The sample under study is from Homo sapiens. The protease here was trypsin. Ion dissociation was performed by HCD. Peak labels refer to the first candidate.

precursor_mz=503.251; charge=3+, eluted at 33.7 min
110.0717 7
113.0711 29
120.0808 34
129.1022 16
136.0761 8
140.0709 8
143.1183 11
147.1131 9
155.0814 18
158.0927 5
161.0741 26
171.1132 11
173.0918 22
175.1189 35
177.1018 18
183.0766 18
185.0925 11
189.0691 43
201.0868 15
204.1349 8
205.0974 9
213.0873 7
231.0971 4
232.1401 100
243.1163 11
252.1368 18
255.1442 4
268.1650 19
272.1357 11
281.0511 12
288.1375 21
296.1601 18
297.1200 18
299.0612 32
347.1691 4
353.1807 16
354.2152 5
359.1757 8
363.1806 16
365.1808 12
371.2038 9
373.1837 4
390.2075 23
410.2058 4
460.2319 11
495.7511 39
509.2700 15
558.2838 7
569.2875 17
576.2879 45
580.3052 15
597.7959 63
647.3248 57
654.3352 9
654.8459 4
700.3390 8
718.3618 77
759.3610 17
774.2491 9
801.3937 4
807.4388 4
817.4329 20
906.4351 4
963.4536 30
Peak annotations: 175.1189 -> y1; 232.1401 -> y2; 347.1691 -> y3; 252.1368 -> y4++; 460.2319 -> y8++; 495.7511 -> y9++; 569.2875 -> y10++; 597.7959 -> y11++; 654.3352 -> y12++; 201.0868 -> b2; 158.0927 -> y1-NH3; 700.3390 -> y6-NH3; 183.0766 -> b2-H2O; 296.1601 -> b3-H2O; 353.1807 -> b4-H2O; 173.0918 -> a2; 371.2038 -> int. VDR; 120.0808 -> imm(F)
Likeliest peptide: EAIGFATTVDRDGR
Certainty: 90%
Alternative assignments: none found
Formula: C63H102N20O23 | Explained intensity: 37% | Cleavages seen: 9 of 13